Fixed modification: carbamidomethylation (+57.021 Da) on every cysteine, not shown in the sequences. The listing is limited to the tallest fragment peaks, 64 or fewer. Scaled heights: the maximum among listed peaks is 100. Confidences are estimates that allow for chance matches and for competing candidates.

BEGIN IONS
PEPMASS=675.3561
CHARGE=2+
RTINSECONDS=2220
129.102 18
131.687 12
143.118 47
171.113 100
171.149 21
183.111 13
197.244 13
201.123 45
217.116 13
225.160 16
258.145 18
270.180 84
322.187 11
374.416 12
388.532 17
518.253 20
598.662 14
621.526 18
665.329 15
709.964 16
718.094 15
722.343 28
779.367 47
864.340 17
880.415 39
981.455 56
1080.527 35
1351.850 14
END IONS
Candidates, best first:
1) AVVVTTGGFGANEK	99%
PTMs: none
Elemental formula: C59H96N16O20
Theoretical neutral mass: 1348.6987 Da
Error: -0.8 ppm
Matched intensity: 73%
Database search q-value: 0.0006
Fragment ions:
518.253	y5
665.329	y6
722.343	y7
779.367	y8
880.415	y9
981.455	y10
1080.527	y11
171.113	b2
270.180	b3
129.102	y1-H2O
258.145	y2-H2O
143.118	a2
183.111	internal VT-H2O
201.123	internal VT

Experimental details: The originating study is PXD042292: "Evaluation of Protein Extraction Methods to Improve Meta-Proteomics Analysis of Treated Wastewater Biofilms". Cleaved with trypsin. MS/MS acquired on Q Exactive HF.